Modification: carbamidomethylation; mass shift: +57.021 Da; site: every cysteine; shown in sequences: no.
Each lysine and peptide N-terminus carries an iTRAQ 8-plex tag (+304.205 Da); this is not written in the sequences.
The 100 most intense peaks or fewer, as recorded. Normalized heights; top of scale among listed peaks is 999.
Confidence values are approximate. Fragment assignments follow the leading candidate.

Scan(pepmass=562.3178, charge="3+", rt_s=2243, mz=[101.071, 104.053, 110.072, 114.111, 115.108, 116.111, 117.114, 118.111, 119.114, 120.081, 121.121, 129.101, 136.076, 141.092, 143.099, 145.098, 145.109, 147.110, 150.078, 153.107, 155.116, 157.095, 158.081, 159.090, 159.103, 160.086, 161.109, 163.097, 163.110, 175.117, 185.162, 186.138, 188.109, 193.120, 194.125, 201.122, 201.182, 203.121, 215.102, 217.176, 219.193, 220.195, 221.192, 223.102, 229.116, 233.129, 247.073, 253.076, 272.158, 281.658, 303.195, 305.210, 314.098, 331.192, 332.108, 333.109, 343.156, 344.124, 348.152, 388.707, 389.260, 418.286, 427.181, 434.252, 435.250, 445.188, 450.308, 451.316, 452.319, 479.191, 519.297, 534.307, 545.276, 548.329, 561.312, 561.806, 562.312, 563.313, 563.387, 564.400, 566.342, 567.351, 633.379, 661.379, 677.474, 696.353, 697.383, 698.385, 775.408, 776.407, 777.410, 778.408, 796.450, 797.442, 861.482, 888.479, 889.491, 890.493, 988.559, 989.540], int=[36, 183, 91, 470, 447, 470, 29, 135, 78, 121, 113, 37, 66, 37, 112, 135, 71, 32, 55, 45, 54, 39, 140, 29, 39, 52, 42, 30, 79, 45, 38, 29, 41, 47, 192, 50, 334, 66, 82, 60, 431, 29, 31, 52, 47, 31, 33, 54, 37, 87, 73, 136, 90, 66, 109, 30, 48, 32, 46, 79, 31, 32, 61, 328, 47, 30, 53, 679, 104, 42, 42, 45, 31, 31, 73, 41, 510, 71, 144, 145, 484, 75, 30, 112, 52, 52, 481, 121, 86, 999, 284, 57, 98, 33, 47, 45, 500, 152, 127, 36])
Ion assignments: 451.316 = y1 +K | 566.342 = y2 +D | 697.383 = y3 +M | 796.450 = y4 +V | 434.252 = b1 +E | 661.379 = b3 +QV | 776.407 = b4 +D | 889.491 = b5 +L | 988.559 = b6 +V | 548.329 = y2-H2O | 633.379 = a3 | 562.312 = precursor 3+ | 201.122 = internal-DL-CO | 215.102 = internal-VD | 229.116 = internal-DL | 247.073 = internal-MD | 101.071 = Q immonium | 104.053 = M immonium | 305.210 = whole tag | 114.111 = reporter ion | 115.108 = reporter ion | 116.111 = reporter ion | 117.114 = reporter ion | 118.111 = reporter ion | 119.114 = reporter ion | 121.121 = reporter ion | 452.319 = y1 iso1 | 698.385 = y3 iso1 | 777.410 = b4 iso1 | 778.408 = b4 iso2 | 890.493 = b5 iso1
Suggested sequence: EQVDLVMDK - very strong
Mass error: -0.7 ppm; Matched intensity: 61%; Cleavages seen: 7 of 8; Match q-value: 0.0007; Protein: Tubulin alpha chain (C7M84_024387, A0A3R7MH61); Precursor neutral mass: 1683.932 Da; Residues whose order the peaks leave open: Q2-V3

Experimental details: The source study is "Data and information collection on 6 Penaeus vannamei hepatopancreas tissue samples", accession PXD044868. Sample origin: Penaeus vannamei. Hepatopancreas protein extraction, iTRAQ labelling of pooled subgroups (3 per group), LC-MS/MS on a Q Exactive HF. Sample conditions: material: hepatopancreas; treatment: white spot syndrome virus infection; time: 12 h post infection. The protease used was trypsin. Spectra from Q Exactive HF.